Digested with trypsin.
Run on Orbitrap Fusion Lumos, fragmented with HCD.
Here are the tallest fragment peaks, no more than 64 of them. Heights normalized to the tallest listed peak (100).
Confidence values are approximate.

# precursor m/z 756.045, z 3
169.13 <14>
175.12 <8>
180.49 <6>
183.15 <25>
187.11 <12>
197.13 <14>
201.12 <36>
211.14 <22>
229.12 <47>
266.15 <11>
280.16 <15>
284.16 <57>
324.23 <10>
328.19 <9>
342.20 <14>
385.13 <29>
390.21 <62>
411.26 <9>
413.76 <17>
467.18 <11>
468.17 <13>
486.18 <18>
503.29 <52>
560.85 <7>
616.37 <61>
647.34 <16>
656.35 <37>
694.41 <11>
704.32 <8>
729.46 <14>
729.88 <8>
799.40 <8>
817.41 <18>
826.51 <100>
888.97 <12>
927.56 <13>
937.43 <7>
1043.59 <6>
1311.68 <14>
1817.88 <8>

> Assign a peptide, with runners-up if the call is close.
DLLSTYDFPGDDTPIIIGSAR (99%)

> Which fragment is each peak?
175.12	y1
183.15	int PI-CO
201.12	a2
211.14	int PI
229.12	b2
324.23	int PII
342.20	b3
385.13	int PGDD
390.21	y4
413.76	y8²⁺
467.18	int STYD
486.18	int PGDDT
503.29	y5
616.37	y6
647.34	y13-H2O²⁺
656.35	y13²⁺
729.46	y7
729.88	y14²⁺
826.51	y8
927.56	y9
937.43	b8-H2O
1311.68	y13

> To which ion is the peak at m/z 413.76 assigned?
The peak at m/z 413.76 comes from y8²⁺, that is, the last 8 residues (PIIIGSAR), charge 2+.